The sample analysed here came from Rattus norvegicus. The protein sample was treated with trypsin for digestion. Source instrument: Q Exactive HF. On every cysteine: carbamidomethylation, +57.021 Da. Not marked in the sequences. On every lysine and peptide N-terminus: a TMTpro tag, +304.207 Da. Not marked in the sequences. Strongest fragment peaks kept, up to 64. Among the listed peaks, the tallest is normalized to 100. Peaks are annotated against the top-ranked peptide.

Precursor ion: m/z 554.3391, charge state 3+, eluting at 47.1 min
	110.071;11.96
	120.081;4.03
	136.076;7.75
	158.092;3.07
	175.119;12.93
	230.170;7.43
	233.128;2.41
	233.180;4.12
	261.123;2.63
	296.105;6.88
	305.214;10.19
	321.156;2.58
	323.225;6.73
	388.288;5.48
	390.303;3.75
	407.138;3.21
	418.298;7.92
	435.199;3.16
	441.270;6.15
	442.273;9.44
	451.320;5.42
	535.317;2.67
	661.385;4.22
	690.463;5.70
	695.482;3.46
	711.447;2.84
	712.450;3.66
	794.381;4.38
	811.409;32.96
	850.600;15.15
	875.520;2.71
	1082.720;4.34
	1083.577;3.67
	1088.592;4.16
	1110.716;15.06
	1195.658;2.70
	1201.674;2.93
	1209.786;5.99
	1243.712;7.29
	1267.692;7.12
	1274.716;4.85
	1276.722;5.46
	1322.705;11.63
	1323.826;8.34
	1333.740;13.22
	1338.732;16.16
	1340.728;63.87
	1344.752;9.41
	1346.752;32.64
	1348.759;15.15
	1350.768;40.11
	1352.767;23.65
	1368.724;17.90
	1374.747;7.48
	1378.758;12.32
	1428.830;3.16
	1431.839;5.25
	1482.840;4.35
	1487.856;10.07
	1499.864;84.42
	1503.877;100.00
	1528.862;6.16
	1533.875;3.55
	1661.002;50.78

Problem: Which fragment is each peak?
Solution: 175.119 (y(1) +R) | 811.409 (y(6)) | 1243.712 (y(7) +K) | 418.298 (b(1) +L) | 850.600 (b(2) +K) | 1110.716 (b(4) +PY) | 1209.786 (b(5) +V) | 1323.826 (b(6) +N) | 158.092 (y(1)-NH3) | 321.156 (y(2)-NH3) | 435.199 (y(3)-NH3) | 794.381 (y(6)-NH3) | 390.303 (a(1)) | 1082.720 (a(4)) | 1661.002 (precursor) | 136.076 (immonium Y) | 305.214 (tag ion)

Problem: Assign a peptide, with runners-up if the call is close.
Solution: LKPYVNYR
Confidence in the match: confident, 99%

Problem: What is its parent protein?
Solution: Large ribosomal subunit protein mL41 (Mrpl41, Q5BJX1), residues 67 to 74 (shared; other genes: 1).

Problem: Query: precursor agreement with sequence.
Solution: The calculated m/z is 554.3392, so the error is -0.2 ppm.

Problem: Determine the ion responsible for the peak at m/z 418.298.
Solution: The ion b(1) accounts for m/z 418.298: the first residue (L), charge 1+.